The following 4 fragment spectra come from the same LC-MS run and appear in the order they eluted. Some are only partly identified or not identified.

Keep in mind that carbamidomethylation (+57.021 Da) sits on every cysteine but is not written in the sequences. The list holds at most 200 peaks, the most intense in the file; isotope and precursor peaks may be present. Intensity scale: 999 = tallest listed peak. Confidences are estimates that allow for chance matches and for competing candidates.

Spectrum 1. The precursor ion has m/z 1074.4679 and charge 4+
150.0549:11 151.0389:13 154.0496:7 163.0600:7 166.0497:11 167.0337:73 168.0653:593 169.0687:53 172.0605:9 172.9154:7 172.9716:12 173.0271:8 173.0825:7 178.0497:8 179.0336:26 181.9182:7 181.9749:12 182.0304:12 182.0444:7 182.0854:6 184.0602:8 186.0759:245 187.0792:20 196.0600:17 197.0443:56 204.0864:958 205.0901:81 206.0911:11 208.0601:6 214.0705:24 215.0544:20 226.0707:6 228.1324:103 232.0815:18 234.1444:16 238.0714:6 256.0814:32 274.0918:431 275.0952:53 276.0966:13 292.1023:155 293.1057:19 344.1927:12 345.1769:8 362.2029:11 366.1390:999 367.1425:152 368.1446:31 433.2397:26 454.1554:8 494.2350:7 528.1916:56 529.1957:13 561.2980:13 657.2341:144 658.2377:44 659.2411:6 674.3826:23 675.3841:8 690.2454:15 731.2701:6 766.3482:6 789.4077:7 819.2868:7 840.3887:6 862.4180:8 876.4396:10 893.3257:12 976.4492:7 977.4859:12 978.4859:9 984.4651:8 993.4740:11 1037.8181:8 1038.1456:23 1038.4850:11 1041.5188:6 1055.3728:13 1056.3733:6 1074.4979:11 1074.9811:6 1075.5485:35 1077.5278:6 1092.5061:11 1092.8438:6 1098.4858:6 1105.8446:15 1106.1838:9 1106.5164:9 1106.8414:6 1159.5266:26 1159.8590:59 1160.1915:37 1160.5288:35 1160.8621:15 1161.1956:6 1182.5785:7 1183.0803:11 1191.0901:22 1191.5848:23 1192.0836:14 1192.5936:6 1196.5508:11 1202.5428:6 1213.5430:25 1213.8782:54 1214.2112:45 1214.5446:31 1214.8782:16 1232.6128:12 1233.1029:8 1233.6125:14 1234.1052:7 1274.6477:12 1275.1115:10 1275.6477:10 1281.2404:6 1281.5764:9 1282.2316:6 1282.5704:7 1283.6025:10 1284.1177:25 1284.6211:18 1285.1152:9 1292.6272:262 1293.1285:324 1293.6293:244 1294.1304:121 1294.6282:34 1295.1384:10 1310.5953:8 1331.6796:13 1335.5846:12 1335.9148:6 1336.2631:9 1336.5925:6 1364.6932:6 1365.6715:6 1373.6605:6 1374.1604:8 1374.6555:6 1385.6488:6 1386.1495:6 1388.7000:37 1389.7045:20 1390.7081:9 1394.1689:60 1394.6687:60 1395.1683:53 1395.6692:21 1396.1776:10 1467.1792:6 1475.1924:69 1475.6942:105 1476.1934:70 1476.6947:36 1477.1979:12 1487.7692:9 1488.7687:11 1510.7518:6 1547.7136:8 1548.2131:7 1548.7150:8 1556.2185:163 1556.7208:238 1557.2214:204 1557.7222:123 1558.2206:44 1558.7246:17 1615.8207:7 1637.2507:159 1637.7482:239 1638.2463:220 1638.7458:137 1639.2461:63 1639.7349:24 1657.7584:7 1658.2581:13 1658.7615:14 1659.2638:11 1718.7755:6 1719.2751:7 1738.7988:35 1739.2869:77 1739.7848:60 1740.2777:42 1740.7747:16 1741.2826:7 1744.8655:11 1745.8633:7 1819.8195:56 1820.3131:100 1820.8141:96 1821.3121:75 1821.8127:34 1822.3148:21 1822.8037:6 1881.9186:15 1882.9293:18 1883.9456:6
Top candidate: NN(+1913.68)ATVHEQVGGPSLTSDLQAQSK, probability 0.90
Chemical formula: C171H280N36O91; Matched intensity: 77%
Fragment ions:
- HexNAc-2H2O oxonium, 168.0653
- HexNAc-2H2O oxonium M+1, 169.0687
- HexNAc-H2O oxonium, 186.0759
- HexNAc-H2O oxonium M+1, 187.0792
- HexNAc oxonium, 204.0864
- HexNAc oxonium M+1, 205.0901
- HexNAc oxonium M+2, 206.0911
- internal QV, 228.1324
- y2, 234.1444
- NeuAc-H2O oxonium, 274.0918
- NeuAc-H2O oxonium M+1, 275.0952
- NeuAc-H2O oxonium M+2, 276.0966
- NeuAc oxonium, 292.1023
- NeuAc oxonium M+1, 293.1057
- y3-H2O, 344.1927
- y3, 362.2029
- HexHexNAc oxonium, 366.1390
- HexHexNAc oxonium M+1, 367.1425
- HexHexNAc oxonium M+2, 368.1446
- y4, 433.2397
- internal VHEQ, 494.2350
- Hex2HexNAc oxonium, 528.1916
- Hex2HexNAc oxonium M+1, 529.1957
- y5, 561.2980
- HexHexNAcNeuAc oxonium, 657.2341
- HexHexNAcNeuAc oxonium M+1, 658.2377
- HexHexNAcNeuAc oxonium M+2, 659.2411
- y6, 674.3826
- y6 M+1, 675.3841
- y8, 876.4396
- y9, 977.4859
- y9 M+1, 978.4859
- b9, 993.4740
- Y0^2, 1191.0901
- Y0^2 M+1, 1191.5848
- Y0^2 M+2, 1192.0836
- Y0^2 M+3, 1192.5936
- y12, 1274.6477
- y12 M+1, 1275.6477
- Y1^2, 1292.6272
- Y1^2 M+1, 1293.1285
- Y1^2 M+2, 1293.6293
- Y1^2 M+3, 1294.1304
- y13, 1331.6796
- y14, 1388.7000
- y14 M+1, 1389.7045
- y14 M+2, 1390.7081
- Y2^2, 1394.1689
- Y2^2 M+1, 1394.6687
- Y2^2 M+2, 1395.1683
- Y2^2 M+3, 1395.6692
- Y3^2, 1475.1924
- Y3^2 M+1, 1475.6942
- Y3^2 M+2, 1476.1934
- Y3^2 M+3, 1476.6947
- Y4^2, 1556.2185
- Y4^2 M+1, 1556.7208
- Y4^2 M+2, 1557.2214
- Y4^2 M+3, 1557.7222
- Y5^2, 1637.2507
- Y5^2 M+1, 1637.7482
- Y5^2 M+2, 1638.2463
- Y5^2 M+3, 1638.7458
- y17, 1744.8655
- y17 M+1, 1745.8633
- y18, 1881.9186
- y18 M+1, 1882.9293
- y18 M+2, 1883.9456

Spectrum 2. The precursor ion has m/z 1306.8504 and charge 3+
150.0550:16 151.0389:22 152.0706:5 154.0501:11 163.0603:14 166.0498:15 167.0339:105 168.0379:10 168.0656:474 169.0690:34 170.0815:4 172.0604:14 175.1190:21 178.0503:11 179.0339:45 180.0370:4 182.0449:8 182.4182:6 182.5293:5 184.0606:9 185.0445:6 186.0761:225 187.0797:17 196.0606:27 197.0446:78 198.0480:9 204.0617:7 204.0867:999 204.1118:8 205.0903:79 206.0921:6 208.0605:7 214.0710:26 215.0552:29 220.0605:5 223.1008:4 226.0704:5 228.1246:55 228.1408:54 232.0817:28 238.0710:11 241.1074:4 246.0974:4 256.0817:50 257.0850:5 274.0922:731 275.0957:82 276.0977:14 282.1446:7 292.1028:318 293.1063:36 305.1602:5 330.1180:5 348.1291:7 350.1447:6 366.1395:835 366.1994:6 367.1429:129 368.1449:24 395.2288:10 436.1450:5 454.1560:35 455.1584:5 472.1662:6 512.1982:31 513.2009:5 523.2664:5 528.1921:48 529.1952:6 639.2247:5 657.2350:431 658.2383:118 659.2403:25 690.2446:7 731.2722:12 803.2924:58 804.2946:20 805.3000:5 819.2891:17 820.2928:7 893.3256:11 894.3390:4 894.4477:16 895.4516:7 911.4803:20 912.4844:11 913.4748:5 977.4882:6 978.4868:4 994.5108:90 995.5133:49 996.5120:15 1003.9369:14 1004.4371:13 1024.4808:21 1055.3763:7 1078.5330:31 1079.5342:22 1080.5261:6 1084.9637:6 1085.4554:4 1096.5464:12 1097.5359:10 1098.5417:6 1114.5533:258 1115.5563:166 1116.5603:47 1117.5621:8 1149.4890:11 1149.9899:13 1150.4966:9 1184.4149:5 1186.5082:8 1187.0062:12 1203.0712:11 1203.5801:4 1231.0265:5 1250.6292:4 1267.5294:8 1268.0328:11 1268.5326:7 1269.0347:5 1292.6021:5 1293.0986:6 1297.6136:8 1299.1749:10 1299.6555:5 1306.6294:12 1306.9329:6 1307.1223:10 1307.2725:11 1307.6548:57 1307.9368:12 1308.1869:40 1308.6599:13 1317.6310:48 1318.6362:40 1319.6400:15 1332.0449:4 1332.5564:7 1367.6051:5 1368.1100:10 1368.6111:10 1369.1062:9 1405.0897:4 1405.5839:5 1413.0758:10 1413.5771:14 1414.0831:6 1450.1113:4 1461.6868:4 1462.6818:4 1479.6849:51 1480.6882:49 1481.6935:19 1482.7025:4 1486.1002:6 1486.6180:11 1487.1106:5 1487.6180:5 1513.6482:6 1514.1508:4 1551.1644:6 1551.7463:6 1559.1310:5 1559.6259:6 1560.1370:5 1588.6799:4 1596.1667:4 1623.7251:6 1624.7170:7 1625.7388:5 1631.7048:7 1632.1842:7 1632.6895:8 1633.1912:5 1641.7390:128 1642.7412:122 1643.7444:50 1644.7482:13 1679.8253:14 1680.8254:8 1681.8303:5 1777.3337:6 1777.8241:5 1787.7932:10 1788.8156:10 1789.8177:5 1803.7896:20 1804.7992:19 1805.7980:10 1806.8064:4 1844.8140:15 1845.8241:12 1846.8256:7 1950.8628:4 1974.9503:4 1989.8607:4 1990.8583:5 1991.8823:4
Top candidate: unassigned

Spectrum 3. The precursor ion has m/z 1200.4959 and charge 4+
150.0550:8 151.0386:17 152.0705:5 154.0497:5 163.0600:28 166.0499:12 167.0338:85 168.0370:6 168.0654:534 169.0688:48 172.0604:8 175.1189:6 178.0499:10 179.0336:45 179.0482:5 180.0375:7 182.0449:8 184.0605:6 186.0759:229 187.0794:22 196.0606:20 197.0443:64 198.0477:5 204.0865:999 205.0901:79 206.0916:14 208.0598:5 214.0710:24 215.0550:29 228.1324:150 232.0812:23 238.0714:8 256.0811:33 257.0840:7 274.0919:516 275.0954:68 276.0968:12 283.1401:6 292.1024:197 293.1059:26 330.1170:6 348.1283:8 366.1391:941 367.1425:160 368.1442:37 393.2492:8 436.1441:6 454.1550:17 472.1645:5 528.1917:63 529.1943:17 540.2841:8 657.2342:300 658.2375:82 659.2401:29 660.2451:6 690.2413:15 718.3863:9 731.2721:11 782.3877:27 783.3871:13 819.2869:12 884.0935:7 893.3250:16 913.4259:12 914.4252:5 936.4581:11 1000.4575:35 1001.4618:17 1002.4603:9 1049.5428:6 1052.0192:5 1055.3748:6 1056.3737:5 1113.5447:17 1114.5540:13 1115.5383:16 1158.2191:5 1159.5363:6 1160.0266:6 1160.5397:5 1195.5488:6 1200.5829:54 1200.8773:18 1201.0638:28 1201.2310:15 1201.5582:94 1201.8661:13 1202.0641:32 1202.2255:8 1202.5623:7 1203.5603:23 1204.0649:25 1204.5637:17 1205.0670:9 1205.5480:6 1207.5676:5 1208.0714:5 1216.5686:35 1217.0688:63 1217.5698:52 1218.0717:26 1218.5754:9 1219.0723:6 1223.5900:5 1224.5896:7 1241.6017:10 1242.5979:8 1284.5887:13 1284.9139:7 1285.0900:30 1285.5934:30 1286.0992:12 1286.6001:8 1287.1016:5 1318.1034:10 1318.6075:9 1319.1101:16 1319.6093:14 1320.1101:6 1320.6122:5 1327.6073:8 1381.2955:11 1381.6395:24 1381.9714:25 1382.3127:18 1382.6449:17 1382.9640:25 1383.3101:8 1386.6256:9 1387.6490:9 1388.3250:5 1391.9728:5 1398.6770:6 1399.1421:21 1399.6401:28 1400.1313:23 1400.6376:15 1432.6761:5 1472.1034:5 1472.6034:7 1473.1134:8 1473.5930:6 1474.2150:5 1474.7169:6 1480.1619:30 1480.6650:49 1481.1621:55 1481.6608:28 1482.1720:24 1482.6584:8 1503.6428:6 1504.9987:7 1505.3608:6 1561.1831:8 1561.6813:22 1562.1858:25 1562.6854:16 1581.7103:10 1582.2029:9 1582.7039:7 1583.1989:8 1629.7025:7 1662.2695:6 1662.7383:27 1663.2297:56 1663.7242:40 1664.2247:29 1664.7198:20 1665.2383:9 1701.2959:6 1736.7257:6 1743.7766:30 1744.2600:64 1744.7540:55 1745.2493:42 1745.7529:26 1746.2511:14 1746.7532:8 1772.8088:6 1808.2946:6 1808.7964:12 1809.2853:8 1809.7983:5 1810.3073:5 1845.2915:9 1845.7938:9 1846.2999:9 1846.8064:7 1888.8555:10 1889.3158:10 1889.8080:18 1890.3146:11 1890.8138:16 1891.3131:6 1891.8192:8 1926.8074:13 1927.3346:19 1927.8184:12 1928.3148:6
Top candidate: TLN(+2569.90)QSSDELQLSMGNAM(+15.99)FVK, probability 0.90
Chemical formula: C191H312N32O105S2; Matched intensity: 70%
Fragment ions:
- HexNAc-2H2O oxonium, 168.0654
- HexNAc-2H2O oxonium M+1, 169.0688
- HexNAc-H2O oxonium, 186.0759
- HexNAc-H2O oxonium M+1, 187.0794
- HexNAc oxonium, 204.0865
- HexNAc oxonium M+1, 205.0901
- HexNAc oxonium M+2, 206.0916
- internal LN, 228.1324
- NeuAc-H2O oxonium, 274.0919
- NeuAc-H2O oxonium M+1, 275.0954
- NeuAc-H2O oxonium M+2, 276.0968
- NeuAc oxonium, 292.1024
- NeuAc oxonium M+1, 293.1059
- HexHexNAc oxonium, 366.1391
- HexHexNAc oxonium M+1, 367.1425
- HexHexNAc oxonium M+2, 368.1442
- Hex2HexNAc oxonium, 528.1917
- Hex2HexNAc oxonium M+1, 529.1943
- HexHexNAcNeuAc oxonium, 657.2342
- HexHexNAcNeuAc oxonium M+1, 658.2375
- HexHexNAcNeuAc oxonium M+2, 659.2401
- HexHexNAcNeuAc oxonium M+3, 660.2451
- y7-CH4SO, 718.3863
- y7, 782.3877
- y7 M+1, 783.3871
- y8, 913.4259
- y8 M+1, 914.4252
- y9-CH4SO, 936.4581
- y9, 1000.4575
- y9 M+1, 1001.4618
- y9 M+2, 1002.4603
- y10-CH4SO, 1049.5428
- y10, 1113.5447
- y10 M+1, 1114.5540
- Y1^2, 1216.5686
- Y1^2 M+1, 1217.0688
- Y1^2 M+2, 1217.5698
- Y1^2 M+3, 1218.0717
- Y3^2, 1399.1421
- Y3^2 M+1, 1399.6401
- Y3^2 M+2, 1400.1313
- Y3^2 M+3, 1400.6376
- Y4^2, 1480.1619
- Y4^2 M+1, 1480.6650
- Y4^2 M+2, 1481.1621
- Y4^2 M+3, 1481.6608
- b17-CH4SO, 1772.8088

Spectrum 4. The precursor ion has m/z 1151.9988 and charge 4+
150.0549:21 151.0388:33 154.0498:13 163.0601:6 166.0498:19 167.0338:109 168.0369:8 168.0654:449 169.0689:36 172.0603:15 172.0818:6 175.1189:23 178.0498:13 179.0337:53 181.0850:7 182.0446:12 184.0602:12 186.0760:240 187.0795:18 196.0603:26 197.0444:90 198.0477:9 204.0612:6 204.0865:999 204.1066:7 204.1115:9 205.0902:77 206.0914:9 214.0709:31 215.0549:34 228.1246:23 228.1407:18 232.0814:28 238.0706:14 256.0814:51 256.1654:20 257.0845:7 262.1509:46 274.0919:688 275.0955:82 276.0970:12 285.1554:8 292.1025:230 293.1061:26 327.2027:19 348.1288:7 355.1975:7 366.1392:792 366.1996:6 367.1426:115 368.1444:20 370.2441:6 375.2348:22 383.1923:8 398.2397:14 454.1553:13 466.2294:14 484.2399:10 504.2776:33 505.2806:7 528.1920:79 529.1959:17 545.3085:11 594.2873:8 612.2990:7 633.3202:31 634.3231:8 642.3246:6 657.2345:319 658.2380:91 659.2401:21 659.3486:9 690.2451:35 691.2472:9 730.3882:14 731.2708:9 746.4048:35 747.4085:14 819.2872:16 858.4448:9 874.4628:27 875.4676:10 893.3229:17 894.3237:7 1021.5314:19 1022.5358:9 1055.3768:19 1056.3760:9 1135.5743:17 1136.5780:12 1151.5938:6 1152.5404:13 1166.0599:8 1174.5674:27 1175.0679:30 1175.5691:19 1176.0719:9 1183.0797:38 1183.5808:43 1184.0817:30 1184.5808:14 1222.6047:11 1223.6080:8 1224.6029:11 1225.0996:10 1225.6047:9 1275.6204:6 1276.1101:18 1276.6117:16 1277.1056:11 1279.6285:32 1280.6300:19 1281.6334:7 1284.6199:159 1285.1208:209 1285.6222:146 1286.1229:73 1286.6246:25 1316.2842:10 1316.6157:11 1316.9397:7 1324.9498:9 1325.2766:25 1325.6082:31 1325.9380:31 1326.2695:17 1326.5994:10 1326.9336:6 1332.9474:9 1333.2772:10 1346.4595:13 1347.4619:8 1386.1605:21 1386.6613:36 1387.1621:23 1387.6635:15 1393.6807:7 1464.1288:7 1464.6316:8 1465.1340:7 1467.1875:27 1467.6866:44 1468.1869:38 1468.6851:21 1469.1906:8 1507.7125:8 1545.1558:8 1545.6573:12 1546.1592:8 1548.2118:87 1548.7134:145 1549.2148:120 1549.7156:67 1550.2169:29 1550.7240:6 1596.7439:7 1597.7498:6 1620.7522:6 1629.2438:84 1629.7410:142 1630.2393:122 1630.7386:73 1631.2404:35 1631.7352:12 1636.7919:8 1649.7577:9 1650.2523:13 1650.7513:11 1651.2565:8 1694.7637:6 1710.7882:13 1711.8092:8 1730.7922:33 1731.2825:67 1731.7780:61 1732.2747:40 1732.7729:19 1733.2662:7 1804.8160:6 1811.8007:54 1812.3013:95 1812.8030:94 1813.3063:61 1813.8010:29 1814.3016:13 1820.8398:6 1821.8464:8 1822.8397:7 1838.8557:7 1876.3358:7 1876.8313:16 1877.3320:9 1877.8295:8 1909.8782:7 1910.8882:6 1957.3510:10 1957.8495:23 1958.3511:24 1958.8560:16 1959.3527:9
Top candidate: AALAAFNAQNN(+2237.78)GSNFQLEEISR at M+2, probability 0.90
Chemical formula: C186H296N36O98; Matched intensity: 74%
Fragment ions:
- HexNAc-2H2O oxonium, 168.0654
- HexNAc-2H2O oxonium M+1, 169.0689
- y1, 175.1189
- HexNAc-H2O oxonium, 186.0760
- HexNAc-H2O oxonium M+1, 187.0795
- HexNAc oxonium, 204.0865
- HexNAc oxonium M+1, 205.0902
- HexNAc oxonium M+2, 206.0914
- b3, 256.1654
- y2, 262.1509
- NeuAc-H2O oxonium, 274.0919
- NeuAc-H2O oxonium M+1, 275.0955
- NeuAc-H2O oxonium M+2, 276.0970
- NeuAc oxonium, 292.1025
- NeuAc oxonium M+1, 293.1061
- b4, 327.2027
- HexHexNAc oxonium, 366.1392
- HexHexNAc oxonium M+1, 367.1426
- HexHexNAc oxonium M+2, 368.1444
- a5, 370.2441
- y3, 375.2348
- b5, 398.2397
- y4, 504.2776
- y4 M+1, 505.2806
- Hex2HexNAc oxonium, 528.1920
- Hex2HexNAc oxonium M+1, 529.1959
- b6, 545.3085
- y5, 633.3202
- y5 M+1, 634.3231
- HexHexNAcNeuAc oxonium, 657.2345
- HexHexNAcNeuAc oxonium M+1, 658.2380
- HexHexNAcNeuAc oxonium M+2, 659.2401
- b8, 730.3882
- y6, 746.4048
- y6 M+1, 747.4085
- y7, 874.4628
- y7 M+1, 875.4676
- y8, 1021.5314
- y8 M+1, 1022.5358
- y9, 1135.5743
- y9 M+1, 1136.5780
- Y0^2, 1183.0797
- Y0^2 M+1, 1183.5808
- Y0^2 M+2, 1184.0817
- Y0^2 M+3, 1184.5808
- y10, 1222.6047
- y10 M+1, 1223.6080
- y10 M+2, 1224.6029
- y10 M+3, 1225.6047
- y11, 1279.6285
- y11 M+1, 1280.6300
- y11 M+2, 1281.6334
- Y1^2, 1284.6199
- Y1^2 M+1, 1285.1208
- Y1^2 M+2, 1285.6222
- Y1^2 M+3, 1286.1229
- Y2^2, 1386.1605
- Y2^2 M+1, 1386.6613
- Y2^2 M+2, 1387.1621
- Y2^2 M+3, 1387.6635
- Y3^2, 1467.1875
- Y3^2 M+1, 1467.6866
- Y3^2 M+2, 1468.1869
- Y3^2 M+3, 1468.6851
- Y4^2, 1548.2118
- Y4^2 M+1, 1548.7134
- Y4^2 M+2, 1549.2148
- Y4^2 M+3, 1549.7156
- Y5^2, 1629.2438
- Y5^2 M+1, 1629.7410
- Y5^2 M+2, 1630.2393
- Y5^2 M+3, 1630.7386

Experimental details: Sample details: material: serum. For digestion, trypsin was used. Fragmentation technique: HCD.